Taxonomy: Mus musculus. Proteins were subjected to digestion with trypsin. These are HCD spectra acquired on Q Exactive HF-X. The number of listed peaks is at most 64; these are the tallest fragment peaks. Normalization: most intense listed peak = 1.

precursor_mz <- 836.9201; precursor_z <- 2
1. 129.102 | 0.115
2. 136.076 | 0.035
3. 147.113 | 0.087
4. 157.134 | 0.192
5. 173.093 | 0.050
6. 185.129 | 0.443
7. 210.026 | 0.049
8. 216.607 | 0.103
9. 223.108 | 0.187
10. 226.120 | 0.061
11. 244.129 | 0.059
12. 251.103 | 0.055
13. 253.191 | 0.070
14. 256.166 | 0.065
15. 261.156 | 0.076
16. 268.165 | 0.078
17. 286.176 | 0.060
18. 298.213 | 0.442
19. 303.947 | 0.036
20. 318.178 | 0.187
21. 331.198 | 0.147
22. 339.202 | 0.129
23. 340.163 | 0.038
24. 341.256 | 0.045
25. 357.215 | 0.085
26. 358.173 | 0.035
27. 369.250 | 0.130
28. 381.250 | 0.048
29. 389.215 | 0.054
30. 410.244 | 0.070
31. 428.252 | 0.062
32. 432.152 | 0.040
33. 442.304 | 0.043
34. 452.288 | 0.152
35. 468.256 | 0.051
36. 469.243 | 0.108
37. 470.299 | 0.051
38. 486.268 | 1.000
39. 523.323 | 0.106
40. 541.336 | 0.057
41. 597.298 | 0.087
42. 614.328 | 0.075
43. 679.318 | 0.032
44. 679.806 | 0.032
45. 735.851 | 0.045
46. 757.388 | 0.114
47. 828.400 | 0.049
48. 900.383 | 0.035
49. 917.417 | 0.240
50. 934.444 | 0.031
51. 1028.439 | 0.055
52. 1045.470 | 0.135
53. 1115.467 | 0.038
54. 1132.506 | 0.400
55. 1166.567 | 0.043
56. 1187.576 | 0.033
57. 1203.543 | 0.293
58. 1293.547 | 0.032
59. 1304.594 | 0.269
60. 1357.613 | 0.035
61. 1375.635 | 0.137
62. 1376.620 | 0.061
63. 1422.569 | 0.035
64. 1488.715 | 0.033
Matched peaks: 147.113 y1, 1375.635 y13, 1488.715 y14, 185.129 b2, 298.213 b3, 129.102 y1-H2O, 1357.613 y13-H2O, 679.318 y13-H2O^2+, 679.806 y13-NH3^2+, 735.851 y14-H2O^2+, 157.134 a2, 340.163 int(THT), 428.252 int(LSVQ)
Possible peptides:
1. AILSVQQMSDGTHTGK (tentative)
Observed mass: 1671.826 Da